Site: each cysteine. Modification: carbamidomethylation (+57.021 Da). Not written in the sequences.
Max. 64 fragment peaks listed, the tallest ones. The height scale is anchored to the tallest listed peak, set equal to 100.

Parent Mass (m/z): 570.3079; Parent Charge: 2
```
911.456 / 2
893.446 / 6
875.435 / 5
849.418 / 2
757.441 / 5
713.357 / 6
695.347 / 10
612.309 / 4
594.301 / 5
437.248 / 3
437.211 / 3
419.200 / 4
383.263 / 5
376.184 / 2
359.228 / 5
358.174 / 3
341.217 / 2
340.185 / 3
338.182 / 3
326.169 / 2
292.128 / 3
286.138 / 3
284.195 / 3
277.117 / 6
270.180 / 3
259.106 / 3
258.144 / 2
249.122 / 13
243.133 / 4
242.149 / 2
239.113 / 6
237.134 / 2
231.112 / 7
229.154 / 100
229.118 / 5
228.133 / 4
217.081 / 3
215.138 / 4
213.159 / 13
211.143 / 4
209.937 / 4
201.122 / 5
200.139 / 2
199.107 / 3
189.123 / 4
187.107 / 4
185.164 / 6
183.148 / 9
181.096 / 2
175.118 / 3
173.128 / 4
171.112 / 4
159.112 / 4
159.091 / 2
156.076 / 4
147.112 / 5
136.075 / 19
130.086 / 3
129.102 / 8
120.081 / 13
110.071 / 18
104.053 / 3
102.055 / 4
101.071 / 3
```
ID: EFVVHTPTPL
Probability correct: 99%
Modified residues: none | Formula: C54H82N12O15 | Intensity explained: 55% | Bonds covered: 5 of 9 | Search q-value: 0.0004 | Protein match: Acyl-coenzyme A oxidase (LOC116288718, A0A6P8HFP9) | Residues: 224-233 | Neutral mass: 1138.601 Da | Cleavage: one end was not made by the enzyme | Stretches of unproven order: E1-F2, V4-H5, P7-T8, P9-L10
Identified fragments:
| m/z | ion |
|---|---|
| 102.055 | a1 |
| 110.071 | immonium H |
| 120.081 | immonium F |
| 171.112 | internal TP-CO |
| 181.096 | internal TP-H2O |
| 199.107 | internal TP |
| 211.143 | y2-H2O |
| 229.154 | y2 |
| 237.134 | internal VH |
| 239.113 | internal HT |
| 249.122 | a2 |
| 259.106 | b2-H2O |
| 277.117 | b2 |
| 338.182 | internal VHT |
| 358.174 | b3-H2O |
| 376.184 | b3 |
| 437.211 | internal HTPT |
| 437.248 | internal VVHT |
| 594.301 | b5-H2O |
| 612.309 | b5 |
| 695.347 | b6-H2O |
| 713.357 | b6 |
| 893.446 | b8-H2O |
| 911.456 | b8 |

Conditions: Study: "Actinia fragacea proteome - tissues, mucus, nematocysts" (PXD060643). Biological source: Actinia fragacea. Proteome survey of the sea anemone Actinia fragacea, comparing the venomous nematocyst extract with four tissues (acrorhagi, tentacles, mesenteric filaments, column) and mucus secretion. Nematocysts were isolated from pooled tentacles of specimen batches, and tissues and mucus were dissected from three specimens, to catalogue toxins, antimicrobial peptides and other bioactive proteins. Recorded for this sample: extract: SDT buffer protein extract, trypsin digest. Proteins were digested with trypsin. MS2 spectra: HCD, acquired on Q Exactive HF.